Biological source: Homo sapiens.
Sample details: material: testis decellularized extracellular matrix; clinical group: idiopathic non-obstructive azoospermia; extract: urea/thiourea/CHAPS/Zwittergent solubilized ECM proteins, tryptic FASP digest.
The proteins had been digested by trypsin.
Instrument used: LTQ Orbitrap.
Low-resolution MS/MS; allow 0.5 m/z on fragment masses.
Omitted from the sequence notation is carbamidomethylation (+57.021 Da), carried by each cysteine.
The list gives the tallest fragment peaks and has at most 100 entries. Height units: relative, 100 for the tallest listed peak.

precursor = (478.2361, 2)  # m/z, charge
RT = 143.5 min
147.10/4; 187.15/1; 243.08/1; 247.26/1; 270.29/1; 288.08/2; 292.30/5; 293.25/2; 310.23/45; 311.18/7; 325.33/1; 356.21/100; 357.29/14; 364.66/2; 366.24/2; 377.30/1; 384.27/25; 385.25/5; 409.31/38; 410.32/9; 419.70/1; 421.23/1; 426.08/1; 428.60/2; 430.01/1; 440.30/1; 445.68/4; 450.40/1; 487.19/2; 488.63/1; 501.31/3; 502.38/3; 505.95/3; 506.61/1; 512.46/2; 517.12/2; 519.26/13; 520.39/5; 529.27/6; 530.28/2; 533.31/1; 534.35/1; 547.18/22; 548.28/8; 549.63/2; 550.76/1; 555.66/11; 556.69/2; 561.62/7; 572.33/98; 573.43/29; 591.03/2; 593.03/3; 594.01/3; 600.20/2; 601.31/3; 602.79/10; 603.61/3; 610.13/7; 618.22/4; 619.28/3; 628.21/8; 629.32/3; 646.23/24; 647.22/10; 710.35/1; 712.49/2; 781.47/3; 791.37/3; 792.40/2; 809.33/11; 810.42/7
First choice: GYYYVYK
Estimated confidence: 95%
Other candidates: none in contention
Calculated mass: 954.4487 Da | Error: +9.3 ppm | Matched intensity: 76% | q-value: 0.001 | Organism: Homo sapiens | Measured neutral mass: 954.458 Da | Residues the ladder does not order: G1-Y3
Marked peaks: 147.10 = y1 | 310.23 = y2 | 356.21 = a3 | 366.24 = b3-H2O | 384.27 = b3 | 385.25 = b3 isotope | 409.31 = y3 | 410.32 = y3 isotope | 519.26 = a4 | 529.27 = b4-H2O | 530.28 = b4-H2O isotope | 547.18 = b4 | 548.28 = b4 isotope | 572.33 = y4 | 573.43 = y4 isotope | 628.21 = b5-H2O | 629.32 = b5-H2O isotope | 646.23 = b5 | 647.22 = b5 isotope | 791.37 = b6-H2O | 809.33 = b6 | 810.42 = b6 isotope